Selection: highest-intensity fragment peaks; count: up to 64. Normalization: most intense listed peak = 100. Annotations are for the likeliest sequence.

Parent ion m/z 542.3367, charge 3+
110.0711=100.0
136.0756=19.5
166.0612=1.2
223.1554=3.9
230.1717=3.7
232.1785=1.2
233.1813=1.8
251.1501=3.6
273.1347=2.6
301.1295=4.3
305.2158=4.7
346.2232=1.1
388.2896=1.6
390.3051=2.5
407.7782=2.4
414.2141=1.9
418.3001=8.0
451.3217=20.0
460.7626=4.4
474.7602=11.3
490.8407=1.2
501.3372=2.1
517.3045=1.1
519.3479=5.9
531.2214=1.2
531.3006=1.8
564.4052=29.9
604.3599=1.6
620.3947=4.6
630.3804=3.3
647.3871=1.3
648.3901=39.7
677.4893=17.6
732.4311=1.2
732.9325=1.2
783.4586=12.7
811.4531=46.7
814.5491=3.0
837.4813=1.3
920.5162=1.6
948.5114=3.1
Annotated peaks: y1 451.3217 | y2 564.4052 | y3 677.4893 | y4 814.5491 | y4^2+ 407.7782 | y7^2+ 604.3599 | b1 418.3001 | b2 519.3479 | b3 648.3901 | b4 811.4531 | b5 948.5114 | b5^2+ 474.7602 | b6^2+ 531.3006 | b2-H2O 501.3372 | b3-H2O 630.3804 | a1 390.3051 | a3 620.3947 | a4 783.4586 | a5 920.5162 | internal HL-CO 223.1554 | internal HL 251.1501 | internal YH-CO 273.1347 | internal YH 301.1295 | internal YHL 414.2141 | internal TEYH 531.2214 | imm(H) 110.0711 | imm(Y) 136.0756 | intact tag 305.2158
Candidate peptides:
* [TMTpro]-ITEYHLLK[TMTpro] (very strong, 99%)
Formula: C64[13C]14H127N13[15N]4O19
Calculated mass: 1623.9845 Da
Share of listed intensity explained: 94%
Bond coverage: 7 of 7
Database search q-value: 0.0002
Protein: Probable RNA-binding protein 18 (RBM18, Q96H35)
Neutral mass: 1623.988 Da

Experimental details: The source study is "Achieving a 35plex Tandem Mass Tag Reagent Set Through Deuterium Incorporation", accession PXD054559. The sample derives from Homo sapiens. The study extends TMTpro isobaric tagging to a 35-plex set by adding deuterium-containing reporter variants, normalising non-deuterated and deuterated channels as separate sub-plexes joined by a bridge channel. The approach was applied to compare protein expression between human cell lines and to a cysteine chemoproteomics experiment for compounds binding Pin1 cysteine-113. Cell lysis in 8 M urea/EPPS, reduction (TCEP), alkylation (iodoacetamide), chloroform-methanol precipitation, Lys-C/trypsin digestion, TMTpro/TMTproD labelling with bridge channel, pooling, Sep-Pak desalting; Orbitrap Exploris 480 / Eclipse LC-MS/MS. Peptides were produced with trypsin as the protease. The fragmentation method was HCD.